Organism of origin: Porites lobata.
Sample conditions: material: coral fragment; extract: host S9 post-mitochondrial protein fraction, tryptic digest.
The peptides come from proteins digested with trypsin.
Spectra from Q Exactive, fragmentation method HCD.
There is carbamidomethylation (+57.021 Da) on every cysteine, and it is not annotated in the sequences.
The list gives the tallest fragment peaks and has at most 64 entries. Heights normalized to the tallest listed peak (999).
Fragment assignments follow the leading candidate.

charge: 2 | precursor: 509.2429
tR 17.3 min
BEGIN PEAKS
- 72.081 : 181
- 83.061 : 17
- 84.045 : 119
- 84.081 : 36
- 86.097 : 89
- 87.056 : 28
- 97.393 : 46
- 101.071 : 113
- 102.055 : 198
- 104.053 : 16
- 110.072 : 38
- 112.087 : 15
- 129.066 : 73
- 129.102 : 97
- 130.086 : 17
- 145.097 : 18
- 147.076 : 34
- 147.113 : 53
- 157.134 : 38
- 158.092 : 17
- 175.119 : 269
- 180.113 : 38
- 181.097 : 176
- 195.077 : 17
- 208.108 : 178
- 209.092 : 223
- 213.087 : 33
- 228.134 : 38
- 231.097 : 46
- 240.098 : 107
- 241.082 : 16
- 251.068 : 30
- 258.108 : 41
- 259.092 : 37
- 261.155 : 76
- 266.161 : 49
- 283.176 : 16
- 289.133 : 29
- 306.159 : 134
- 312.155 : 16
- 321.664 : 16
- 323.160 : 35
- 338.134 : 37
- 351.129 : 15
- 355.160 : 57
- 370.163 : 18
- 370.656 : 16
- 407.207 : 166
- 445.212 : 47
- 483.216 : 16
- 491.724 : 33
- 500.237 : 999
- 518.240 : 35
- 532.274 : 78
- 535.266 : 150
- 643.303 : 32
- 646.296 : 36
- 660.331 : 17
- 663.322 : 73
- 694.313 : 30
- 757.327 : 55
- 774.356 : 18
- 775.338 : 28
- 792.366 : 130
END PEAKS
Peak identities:
y1: 175.119
y2: 306.159
y3: 407.207
y4: 535.266
y5: 663.322
y6: 792.366
y7 2+: 445.212
b3: 355.160
b4: 483.216
y1-NH3: 158.092
y2-NH3: 289.133
y4-NH3: 518.240
y5-NH3: 646.296
y5-H2O 2+: 323.160
y6-H2O: 774.356
y6-NH3: 775.338
b2-H2O: 208.108
b2-NH3: 209.092
b3-NH3: 338.134
b6-H2O: 694.313
a1: 101.071
p-H2O 2+: 500.237
internal EQ-H2O: 240.098
internal EQ: 258.108
immonium E-H2O: 84.045
immonium E: 102.055
immonium M: 104.053
immonium R-NH3: 112.087
Putative IDs:
- QPEQQTMR	99%
Backbone bonds with an ion: 7 of 7; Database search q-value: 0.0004; Taxon: Porites lobata; Stretches of unproven order: none